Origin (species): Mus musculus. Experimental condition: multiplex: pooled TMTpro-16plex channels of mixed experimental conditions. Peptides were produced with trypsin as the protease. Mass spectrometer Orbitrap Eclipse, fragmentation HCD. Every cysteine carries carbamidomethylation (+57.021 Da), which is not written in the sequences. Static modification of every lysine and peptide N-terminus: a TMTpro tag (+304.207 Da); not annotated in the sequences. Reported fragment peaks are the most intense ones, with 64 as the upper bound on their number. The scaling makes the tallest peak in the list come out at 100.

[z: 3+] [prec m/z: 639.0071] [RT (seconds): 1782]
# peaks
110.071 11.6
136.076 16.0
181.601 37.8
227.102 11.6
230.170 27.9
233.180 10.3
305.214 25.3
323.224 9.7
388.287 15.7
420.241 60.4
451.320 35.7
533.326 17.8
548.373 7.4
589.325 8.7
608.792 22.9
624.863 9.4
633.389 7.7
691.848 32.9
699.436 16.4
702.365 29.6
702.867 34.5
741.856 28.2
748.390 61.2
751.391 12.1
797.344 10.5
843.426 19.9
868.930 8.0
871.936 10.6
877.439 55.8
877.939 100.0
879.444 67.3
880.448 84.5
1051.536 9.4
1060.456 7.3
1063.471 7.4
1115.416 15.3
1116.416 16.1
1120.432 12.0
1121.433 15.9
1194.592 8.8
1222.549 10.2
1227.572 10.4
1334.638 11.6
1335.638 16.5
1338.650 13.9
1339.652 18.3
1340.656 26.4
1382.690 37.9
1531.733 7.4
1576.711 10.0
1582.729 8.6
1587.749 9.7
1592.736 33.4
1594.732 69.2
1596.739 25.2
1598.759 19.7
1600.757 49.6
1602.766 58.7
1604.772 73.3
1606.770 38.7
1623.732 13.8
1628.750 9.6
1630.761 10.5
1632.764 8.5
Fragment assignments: 136.076 [immonium Y]; 305.214 [whole tag]; 420.241 [b1]; 451.320 [y1]; 533.326 [b2]; 691.848 [y9(2+)]; 699.436 [y3]; 748.390 [y10(2+)]; 1051.536 [y6]; 1382.690 [y9]
Top candidate: DIPAYSQDTFK and a sodium ion in place of a proton (+21.982 Da), position not fixed by the fragments
How sure: high, 90%
Protein's organism: Mus musculus